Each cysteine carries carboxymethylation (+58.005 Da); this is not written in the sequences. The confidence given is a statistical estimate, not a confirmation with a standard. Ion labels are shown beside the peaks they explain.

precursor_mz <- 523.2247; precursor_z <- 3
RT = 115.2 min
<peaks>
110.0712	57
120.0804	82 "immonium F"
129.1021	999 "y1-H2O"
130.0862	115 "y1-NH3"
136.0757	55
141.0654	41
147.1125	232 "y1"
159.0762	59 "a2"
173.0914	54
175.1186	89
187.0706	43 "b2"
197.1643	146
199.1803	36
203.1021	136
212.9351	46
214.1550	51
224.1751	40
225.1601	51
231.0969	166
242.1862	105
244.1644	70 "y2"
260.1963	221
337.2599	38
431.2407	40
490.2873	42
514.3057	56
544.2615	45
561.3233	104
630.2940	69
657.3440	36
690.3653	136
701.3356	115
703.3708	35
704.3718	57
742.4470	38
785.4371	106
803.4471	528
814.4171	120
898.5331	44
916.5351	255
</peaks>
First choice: ADDKEACFAEEGPK
Conf.: low, 60%
Likely also present: KLLEATELK [z=2] - b2 242.1862, y2 260.1963, y4 490.2873, y5 561.3233, y6 690.3653, b7 785.4371, y7 803.4471, y8 916.5351

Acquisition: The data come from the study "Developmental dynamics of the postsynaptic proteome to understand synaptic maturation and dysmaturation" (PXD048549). Organisms in this study: Callithrix jacchus and Mus musculus. The sample: health: normal; time: adult; extract: postsynaptic density fraction. The proteins underwent trypsin digestion. The instrument in this experiment was Q Exactive HF-X; ions were fragmented by HCD.